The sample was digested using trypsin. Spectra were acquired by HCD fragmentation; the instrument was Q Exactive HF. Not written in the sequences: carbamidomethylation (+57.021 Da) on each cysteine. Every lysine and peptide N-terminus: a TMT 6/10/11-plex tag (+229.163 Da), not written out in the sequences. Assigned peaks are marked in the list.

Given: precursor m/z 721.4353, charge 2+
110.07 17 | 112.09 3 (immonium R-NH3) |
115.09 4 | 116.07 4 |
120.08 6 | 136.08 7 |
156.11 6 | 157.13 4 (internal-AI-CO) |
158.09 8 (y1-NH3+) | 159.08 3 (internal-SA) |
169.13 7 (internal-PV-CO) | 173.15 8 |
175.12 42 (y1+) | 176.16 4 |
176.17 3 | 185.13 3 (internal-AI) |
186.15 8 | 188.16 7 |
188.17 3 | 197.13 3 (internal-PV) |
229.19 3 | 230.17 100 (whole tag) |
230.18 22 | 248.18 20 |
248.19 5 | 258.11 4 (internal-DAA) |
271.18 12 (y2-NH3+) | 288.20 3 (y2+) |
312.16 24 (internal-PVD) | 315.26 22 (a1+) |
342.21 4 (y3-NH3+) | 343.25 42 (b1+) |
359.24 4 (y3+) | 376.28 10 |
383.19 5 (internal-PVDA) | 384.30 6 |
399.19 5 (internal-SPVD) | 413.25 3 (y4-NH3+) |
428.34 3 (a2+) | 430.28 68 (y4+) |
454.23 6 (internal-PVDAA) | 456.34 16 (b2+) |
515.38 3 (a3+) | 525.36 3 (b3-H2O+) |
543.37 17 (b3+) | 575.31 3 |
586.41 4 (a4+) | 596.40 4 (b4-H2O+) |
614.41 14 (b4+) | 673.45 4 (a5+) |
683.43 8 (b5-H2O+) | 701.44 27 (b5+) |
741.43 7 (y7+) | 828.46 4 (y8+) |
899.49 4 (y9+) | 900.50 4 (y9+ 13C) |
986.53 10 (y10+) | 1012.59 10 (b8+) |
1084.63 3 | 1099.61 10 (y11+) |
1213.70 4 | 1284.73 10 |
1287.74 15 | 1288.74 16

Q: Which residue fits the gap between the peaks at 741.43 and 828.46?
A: The gap equals 87.03 and corresponds to serine (S), which has a residue mass of 87.03.

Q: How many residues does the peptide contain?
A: Residue count: 12.

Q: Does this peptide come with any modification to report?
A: Negative.

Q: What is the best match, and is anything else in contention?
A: LLSASPVDAAIR (very high)

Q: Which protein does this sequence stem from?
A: Aladin (AAAS, Q9NRG9), residues 259 to 270.

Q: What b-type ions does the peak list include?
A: b1, b2, b3, b4, b5 and b8.

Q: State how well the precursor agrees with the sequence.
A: Using the theoretical m/z of 721.4324, one obtains an error of +4.0 ppm.

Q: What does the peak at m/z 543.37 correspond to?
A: m/z 543.37 is b3+: the first 3 residues (LLS), charge 1+.